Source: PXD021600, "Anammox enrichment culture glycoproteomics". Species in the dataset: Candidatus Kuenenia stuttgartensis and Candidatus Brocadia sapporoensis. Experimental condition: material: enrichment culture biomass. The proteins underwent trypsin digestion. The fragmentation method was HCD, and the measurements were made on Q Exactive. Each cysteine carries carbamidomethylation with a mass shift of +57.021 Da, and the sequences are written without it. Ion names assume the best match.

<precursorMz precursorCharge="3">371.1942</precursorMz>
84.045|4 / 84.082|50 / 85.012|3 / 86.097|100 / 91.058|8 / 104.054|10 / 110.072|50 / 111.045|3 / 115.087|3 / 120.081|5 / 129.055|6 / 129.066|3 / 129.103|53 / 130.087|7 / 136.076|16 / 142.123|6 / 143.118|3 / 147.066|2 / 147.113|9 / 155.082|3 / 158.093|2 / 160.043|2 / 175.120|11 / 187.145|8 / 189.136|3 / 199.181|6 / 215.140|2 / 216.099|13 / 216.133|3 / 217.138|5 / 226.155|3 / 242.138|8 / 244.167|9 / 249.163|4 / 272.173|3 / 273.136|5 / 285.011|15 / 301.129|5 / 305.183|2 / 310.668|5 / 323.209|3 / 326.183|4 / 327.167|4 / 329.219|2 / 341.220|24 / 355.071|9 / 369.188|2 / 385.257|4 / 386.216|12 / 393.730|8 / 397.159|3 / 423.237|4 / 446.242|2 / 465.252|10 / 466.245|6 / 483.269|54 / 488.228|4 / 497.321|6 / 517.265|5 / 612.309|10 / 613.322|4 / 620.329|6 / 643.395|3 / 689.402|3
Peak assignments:
  175.120 y1 +R
  386.216 y4 +PGG
  483.269 y5 +P
  242.138 y5++
  620.329 y6 +H
  310.668 y6++
  215.140 b2 +IT
  158.093 y1-NH3
  369.188 y4-NH3
  466.245 y5-NH3
  187.145 a2
  155.082 int PG
  216.099 int TN
  273.136 int YH-CO
  301.129 int YH
  86.097 imm(L/I)
  110.072 imm(H)
  136.076 imm(Y)
Candidate: ITNYHPPGGR [0.99]
PTMs: none
Calculated mass: 1110.5570 Da
Mass error: +3.3 ppm
Share of listed intensity explained: 47%
Backbone bonds with an ion: 5 of 9
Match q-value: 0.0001
Protein match: Biotin carboxylase (accC, Q1Q0S1)
Location: 355-364
Protein's organism: Kuenenia stuttgartiensis
Order not fixed by the main ion series: I1-T2, N3-Y4, P7-G9